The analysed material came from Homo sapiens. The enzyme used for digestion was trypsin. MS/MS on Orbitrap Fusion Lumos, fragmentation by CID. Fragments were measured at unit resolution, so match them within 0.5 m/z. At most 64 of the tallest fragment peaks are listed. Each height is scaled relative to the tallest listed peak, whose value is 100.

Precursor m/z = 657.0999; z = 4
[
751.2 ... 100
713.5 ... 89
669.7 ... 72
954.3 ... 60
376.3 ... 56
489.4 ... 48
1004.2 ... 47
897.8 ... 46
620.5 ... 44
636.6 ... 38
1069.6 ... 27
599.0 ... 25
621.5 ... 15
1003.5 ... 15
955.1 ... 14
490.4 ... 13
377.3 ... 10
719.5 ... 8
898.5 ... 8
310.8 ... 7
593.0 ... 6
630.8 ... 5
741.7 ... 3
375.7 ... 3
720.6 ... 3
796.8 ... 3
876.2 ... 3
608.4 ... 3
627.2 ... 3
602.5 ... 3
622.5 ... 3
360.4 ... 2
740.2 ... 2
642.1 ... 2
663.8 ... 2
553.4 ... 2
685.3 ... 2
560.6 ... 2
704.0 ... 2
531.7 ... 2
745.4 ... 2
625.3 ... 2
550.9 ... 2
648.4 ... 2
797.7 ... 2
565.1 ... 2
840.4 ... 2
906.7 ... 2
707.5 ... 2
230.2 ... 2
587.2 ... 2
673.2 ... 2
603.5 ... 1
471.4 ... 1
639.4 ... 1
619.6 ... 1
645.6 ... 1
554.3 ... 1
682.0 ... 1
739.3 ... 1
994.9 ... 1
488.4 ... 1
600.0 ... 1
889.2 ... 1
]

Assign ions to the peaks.
376.3,y1
489.4,y2
620.5,y3
310.8,y3++
719.5,y4
360.4,y4++
553.4,b3
608.4,b9++
897.8,b14++
599.0,b14+++
954.3,b15++
636.6,b15+++
1003.5,b16++
669.7,b16+++
713.5,b17+++
751.2,b18+++
602.5,y3-H2O
377.3,y1 isotope
490.4,y2 isotope
621.5,y3 isotope
720.6,y4 isotope

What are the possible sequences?
* (+229.16)-HADPLHDLSFDNSDLVMLK(+229.16) - 0.99

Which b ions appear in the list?
b3, b9, b14, b15, b16, b17 and b18.

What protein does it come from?
Integrator complex subunit 1 (INTS1, Q8N201), residues 1981 to 1999.

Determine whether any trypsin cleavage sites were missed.
Zero missed sites.

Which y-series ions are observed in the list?
y1, y2, y3 and y4.